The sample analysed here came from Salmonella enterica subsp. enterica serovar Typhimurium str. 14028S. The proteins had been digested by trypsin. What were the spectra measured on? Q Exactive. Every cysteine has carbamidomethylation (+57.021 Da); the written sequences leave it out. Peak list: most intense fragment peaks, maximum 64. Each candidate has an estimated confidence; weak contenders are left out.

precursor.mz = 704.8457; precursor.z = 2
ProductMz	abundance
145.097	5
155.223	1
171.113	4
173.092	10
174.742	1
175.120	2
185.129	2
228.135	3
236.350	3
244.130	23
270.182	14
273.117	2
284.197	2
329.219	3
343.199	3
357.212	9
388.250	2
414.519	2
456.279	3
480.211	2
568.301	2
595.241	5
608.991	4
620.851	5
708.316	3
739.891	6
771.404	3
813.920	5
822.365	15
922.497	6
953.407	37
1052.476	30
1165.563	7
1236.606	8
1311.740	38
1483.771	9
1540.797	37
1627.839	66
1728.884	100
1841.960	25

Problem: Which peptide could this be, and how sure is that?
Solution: TAALVMNIDDMSK
Probability correct: 99%

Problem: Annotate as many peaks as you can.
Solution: 480.211 -> y4, 595.241 -> y5, 708.316 -> y6, 822.365 -> y7, 953.407 -> y8, 1052.476 -> y9, 1165.563 -> y10, 1236.606 -> y11, 173.092 -> b2, 244.130 -> b3, 357.212 -> b4, 456.279 -> b5, 145.097 -> a2, 329.219 -> a4, 284.197 -> internal-ALV
Probable co-eluting peptide: IGVLTSGGDAPGMNAAIRGVVR (3+), giving 171.113 -> b2, 175.120 -> y1, 270.182 -> b3, 1483.771 -> y15, 1540.797 -> y16, 1627.839 -> y17, 1728.884 -> y18, 1841.960 -> y19